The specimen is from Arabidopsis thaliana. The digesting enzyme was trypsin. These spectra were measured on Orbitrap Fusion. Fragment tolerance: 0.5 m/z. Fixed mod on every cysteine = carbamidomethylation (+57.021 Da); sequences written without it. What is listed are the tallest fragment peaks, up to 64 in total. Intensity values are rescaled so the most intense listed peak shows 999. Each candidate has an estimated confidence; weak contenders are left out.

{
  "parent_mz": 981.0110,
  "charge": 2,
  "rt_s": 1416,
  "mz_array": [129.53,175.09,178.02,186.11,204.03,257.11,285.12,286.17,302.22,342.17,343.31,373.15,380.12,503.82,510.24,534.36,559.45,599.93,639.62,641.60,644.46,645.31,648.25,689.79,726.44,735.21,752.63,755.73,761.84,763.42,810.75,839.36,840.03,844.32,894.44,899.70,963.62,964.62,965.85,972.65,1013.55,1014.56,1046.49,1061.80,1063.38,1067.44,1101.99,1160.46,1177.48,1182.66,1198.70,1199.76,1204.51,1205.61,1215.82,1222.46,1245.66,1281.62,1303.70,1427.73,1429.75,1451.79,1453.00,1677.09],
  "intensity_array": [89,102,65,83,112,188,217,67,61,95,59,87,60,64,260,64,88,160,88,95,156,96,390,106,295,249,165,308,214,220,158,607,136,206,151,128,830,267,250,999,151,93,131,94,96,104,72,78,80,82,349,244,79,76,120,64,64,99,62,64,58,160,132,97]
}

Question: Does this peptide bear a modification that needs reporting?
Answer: None.

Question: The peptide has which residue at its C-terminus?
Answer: The residue is arginine (R).

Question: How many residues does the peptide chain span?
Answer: Its length is 18 residues.

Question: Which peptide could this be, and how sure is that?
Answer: HFGPAPGVPHSNTKPYVR
Assignment confidence: 99%

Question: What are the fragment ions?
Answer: 175.09 (y(1)); 257.11 (a(2) or y(2)-NH3); 285.12 (b(2)); 342.17 (b(3)); 510.24 (b(5)); 534.36 (y(4)); 599.93 (y(10) 2+ or b(12) 2+); 644.46 (y(5)-H2O); 726.44 (y(13) 2+); 761.84 (y(14) 2+); 763.42 (b(8) or y(6)); 810.75 (y(15) 2+); 839.36 (y(16) 2+); 1198.70 (y(10)); 1199.76 (y(10) isotope); 1281.62 (b(13)-H2O); 1427.73 (b(14)); 1451.79 (y(13)); 1677.09 (y(16))

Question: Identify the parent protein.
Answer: Large ribosomal subunit protein eL18x (RPL18C, Q940B0), residues 150 to 167; number of other genes with the same peptide: 2.

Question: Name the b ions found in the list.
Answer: b2, b3, b5 and b14.

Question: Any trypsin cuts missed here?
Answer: None.

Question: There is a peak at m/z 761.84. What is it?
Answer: The peak at m/z 761.84 comes from y(14) 2+, that is, the last 14 residues (APGVPHSNTKPYVR), charge 2+.